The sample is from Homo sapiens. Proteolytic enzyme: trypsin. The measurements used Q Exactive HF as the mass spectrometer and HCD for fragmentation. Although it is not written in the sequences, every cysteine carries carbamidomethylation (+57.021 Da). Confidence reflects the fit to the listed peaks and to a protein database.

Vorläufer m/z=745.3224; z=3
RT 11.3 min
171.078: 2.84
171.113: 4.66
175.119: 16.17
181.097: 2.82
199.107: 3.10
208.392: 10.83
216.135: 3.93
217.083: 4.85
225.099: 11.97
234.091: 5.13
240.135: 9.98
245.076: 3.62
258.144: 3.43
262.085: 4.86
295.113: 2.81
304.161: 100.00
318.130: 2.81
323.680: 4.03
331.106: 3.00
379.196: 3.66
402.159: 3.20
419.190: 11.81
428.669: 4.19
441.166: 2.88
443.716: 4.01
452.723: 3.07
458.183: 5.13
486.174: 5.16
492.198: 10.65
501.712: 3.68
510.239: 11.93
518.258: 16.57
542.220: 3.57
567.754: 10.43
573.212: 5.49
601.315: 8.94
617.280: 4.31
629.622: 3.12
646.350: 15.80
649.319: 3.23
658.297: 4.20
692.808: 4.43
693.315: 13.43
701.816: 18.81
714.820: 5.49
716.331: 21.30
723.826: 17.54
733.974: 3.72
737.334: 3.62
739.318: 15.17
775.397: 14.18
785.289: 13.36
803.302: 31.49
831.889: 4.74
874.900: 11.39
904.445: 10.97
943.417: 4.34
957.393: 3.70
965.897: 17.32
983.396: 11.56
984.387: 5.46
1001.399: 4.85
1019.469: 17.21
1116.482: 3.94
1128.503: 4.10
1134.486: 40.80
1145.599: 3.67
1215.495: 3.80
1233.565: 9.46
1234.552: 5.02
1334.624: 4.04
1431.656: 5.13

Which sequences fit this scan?
1. CTSHSETPTVDDEEKVDER (confidence 99%)

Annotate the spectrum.
304.161  y2
1134.486  y9
803.302  b7
716.331  y12^2+
965.897  b17^2+
1019.469  y8
518.258  y4
175.119  y1
646.350  y5
739.318  precursor-18^3+
775.397  y6
785.289  b7-18
225.099  internal-SH
510.239  y8^2+
419.190  y3
983.396  b9-18
874.900  y15^2+
904.445  y7
492.198  b9-18^2+
567.754  y9^2+
240.135  internal-EK-18
1233.565  y10
573.212  b5
486.174  b4
458.183  a4
234.091  a2
1431.656  y12
262.085  b2
217.083  internal-SE
1001.399  b9
171.113  internal-TP-28
943.417  y16^2+
617.280  y10^2+
658.297  y17^3+
1334.624  y11
323.680  y5^2+
443.716  y7-18^2+
1116.482  y9-18
1215.495  b11
957.393  b17-17^2+
379.196  y6-18^2+
245.076  internal-DE
258.144  internal-EK
402.159  b7^2+
199.107  internal-TP
452.723  y7^2+
331.106  b3-18
181.097  internal-TP-18
318.130  internal-SET